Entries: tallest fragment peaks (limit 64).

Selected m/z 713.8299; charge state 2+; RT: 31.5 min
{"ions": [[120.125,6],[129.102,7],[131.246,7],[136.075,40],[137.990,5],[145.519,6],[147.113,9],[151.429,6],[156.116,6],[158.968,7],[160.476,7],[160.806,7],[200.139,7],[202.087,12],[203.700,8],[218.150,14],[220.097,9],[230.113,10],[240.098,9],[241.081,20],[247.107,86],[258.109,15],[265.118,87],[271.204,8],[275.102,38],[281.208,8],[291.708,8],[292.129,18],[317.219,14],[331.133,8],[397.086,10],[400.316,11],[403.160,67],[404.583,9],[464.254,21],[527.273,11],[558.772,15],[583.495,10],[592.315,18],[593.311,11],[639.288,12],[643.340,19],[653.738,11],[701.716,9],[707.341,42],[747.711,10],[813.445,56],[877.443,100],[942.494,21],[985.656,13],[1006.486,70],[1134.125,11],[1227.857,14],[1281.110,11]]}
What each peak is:
ion	m/z
y_1-H2O	129.102
imm. Y	136.075
y_1	147.113
y_2-H2O	200.139
y_2	218.150
internal-QE-CO	230.113
internal-QE-H2O	240.098
internal-QE	258.109
a_2	265.118
b_2-H2O	275.102
internal-YQ	292.129
y_3	317.219
b_3-H2O	403.160
y_4	464.254
y_10-H2O^2	558.772
y_5	592.315
y_6-CH4SO	643.340
y_6	707.341
y_8-CH4SO	813.445
y_8	877.443
y_9-CH4SO	942.494
y_9	1006.486
Best candidate: EYQEGLDQM(ox)VAK
Posterior probability: 0.98
Mods: oxidation on M9
Formula: C60H95N15O23S
Calculated monoisotopic mass: 1425.6446 Da
Error: +0.5 ppm
Explained intensity: 65%
Bond coverage: 8 of 11
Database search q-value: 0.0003
Species: Candidatus Thiodictyon
Order taken from the database: E1-Q3, G5-L6

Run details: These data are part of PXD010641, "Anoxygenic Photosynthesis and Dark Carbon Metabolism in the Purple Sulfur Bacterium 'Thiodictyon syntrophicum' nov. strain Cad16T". Source organism: Candidatus Thiodictyon syntrophicum str. Cad16. Peptides were produced with trypsin as the protease. Instrument = Q Exactive; fragmentation = HCD.